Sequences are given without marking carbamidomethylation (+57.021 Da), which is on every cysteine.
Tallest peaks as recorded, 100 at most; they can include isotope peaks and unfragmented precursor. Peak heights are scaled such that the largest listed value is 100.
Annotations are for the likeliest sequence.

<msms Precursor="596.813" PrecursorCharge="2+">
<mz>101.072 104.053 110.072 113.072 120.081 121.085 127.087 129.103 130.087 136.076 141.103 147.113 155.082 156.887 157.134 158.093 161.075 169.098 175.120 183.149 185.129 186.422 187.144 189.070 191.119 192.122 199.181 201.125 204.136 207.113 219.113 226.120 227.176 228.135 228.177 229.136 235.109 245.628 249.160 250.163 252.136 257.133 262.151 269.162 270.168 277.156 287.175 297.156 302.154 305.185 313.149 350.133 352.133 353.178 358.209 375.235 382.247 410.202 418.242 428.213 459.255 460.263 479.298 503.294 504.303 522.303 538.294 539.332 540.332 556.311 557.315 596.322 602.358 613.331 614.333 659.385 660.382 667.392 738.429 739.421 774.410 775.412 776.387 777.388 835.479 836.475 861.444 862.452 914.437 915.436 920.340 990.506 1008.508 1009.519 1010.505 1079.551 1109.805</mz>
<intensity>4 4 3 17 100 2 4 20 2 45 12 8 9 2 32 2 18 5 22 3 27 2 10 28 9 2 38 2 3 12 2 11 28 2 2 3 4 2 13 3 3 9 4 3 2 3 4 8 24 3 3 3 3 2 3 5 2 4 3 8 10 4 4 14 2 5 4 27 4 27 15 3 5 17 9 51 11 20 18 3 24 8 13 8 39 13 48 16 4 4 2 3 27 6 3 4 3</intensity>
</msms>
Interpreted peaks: imm. Q at 101.072 | imm. F at 120.081 | imm. F 13C at 121.085 | a2 at 157.134 | y1-NH3 at 158.093 | y1 at 175.120 | b2 at 185.129 | y2 at 262.151 | FSD internal at 350.133 | y3-NH3 at 358.209 | y3 at 375.235 | y4 at 503.294 | y5 at 602.358 | y6 at 659.385 | y7 at 774.410 | y7 13C at 775.412 | y8 at 861.444 | y8 13C at 862.452 | y9-H2O at 990.506 | y9 at 1008.508 | y9 13C at 1009.519 | y10 at 1079.551
Proposed sequence: LAFSDGVQLSR
Match confidence: fairly confident
Modified residues: none | Chemical formula: C52H85N15O17 | Theoretical neutral mass: 1191.6248 Da | Share of listed intensity explained: 37% | Bond coverage: 10 of 10 | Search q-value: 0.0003 | Measured neutral mass: 1191.611 Da | Order taken from the database: none

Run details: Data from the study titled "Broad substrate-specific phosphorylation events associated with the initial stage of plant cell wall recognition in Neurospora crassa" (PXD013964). Derived from Neurospora crassa. Sample conditions: strain: FGSC 2489; genotype: wild type; medium: Vogel's salts, pre-grown on 2% sucrose; treatment: cellobiose; dose: 0.5%; time: 2 minute. Protein digestion was performed with trypsin. MS used: Q Exactive.